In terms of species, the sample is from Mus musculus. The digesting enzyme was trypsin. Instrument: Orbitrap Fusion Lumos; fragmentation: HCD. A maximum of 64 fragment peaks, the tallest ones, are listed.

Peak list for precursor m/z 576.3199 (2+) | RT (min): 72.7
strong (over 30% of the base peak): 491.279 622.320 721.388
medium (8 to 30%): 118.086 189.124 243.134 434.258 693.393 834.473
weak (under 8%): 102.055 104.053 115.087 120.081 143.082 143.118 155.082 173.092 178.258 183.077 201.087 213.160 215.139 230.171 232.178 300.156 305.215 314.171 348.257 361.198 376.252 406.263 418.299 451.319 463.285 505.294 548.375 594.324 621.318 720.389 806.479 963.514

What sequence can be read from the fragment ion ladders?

Precursor record: m/z 576.3199 | charge 2+ | neutral mass 1150.625 Da.

b ladder from the N-terminus, baseline proton = 1.007:
b1 376.252: +375.245 = A with the terminal +304.21
b2 491.279: +115.027 = D
b3 622.320: +131.041 = M
b4 721.388: +99.068 = V
b5 834.473: +113.085 = L/I
b6 963.514: +129.041 = E
From: last b ion; to: whole peptide (MH+ - H2O); difference: 170.11 = perhaps A + V, or G + L/I (order unknown)

From these steps alone: (+304.21)-ADMVLE[170.11]. I and L are not distinguished.

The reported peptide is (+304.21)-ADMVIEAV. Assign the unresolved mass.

170.11 = AV (calculated 170.106)
Whole peptide: calculated 1150.623 Da, measured 1150.625.

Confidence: 0.99
Peak assignments: {"118.086": "y1", "189.124": "y2", "376.252": "b1", "491.279": "b2", "622.320": "b3", "721.388": "b4", "834.473": "b5", "963.514": "b6", "300.156": "y3-H2O", "348.257": "a1", "463.285": "a2", "594.324": "a3", "693.393": "a4", "806.479": "a5", "173.092": "internal EA-CO", "183.077": "internal EA-H2O", "201.087": "internal EA", "213.160": "internal VI", "215.139": "internal IE-CO", "243.134": "internal IE", "314.171": "internal IEA", "102.055": "imm. E", "104.053": "imm. M", "305.215": "cleaved tag"}